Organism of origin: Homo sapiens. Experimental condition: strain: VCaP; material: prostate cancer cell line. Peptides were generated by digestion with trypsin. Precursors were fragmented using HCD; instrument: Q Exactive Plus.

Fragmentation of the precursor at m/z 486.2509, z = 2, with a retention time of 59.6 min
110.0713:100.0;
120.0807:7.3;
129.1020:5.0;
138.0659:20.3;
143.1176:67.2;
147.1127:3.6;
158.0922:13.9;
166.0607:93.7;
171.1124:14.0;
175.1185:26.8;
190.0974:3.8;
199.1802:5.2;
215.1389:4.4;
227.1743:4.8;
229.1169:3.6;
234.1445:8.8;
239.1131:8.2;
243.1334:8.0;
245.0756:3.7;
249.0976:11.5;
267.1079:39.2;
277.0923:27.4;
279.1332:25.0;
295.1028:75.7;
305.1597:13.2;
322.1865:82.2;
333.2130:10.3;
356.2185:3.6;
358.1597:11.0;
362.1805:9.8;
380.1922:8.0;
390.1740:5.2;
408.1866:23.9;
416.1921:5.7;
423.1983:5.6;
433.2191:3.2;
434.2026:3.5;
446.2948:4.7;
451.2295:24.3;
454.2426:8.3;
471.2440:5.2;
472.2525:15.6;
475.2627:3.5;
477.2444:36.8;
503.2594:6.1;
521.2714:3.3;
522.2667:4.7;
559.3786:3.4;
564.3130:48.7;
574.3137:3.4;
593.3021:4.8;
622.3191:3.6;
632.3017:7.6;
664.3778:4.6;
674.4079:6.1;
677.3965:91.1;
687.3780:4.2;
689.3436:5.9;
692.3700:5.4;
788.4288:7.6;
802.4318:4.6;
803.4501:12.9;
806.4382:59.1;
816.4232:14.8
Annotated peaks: 110.0713 imm(H), 120.0807 imm(F), 138.0659 a1, 158.0922 y1-NH3, 166.0607 b1, 175.1185 y1, 199.1802 int LI-CO, 215.1389 int EL-CO, 227.1743 int LI, 243.1334 int EL, 267.1079 a2, 277.0923 b2-H2O, 295.1028 b2, 305.1597 y2-NH3, 322.1865 y2, 356.2185 int ELI, 380.1922 a3, 390.1740 b3-H2O, 408.1866 b3, 433.2191 y3-H2O, 434.2026 y3-NH3, 451.2295 y3, 477.2444 parent-H2O++, 503.2594 b4-H2O, 521.2714 b4, 564.3130 y4, 632.3017 b5-H2O, 677.3965 y5, 788.4288 y6-H2O, 806.4382 y6
Best hit: (fo)-HELIEFR, probability 0.90
Mods: formylation on the N-terminus; Formula: C44H66N12O13; Theoretical neutral mass: 970.4872 Da; Error: +0.0 ppm; Protein match: Clathrin heavy chain 1 (CLTC, Q00610); Residues: 1502-1508; Order taken from the database: none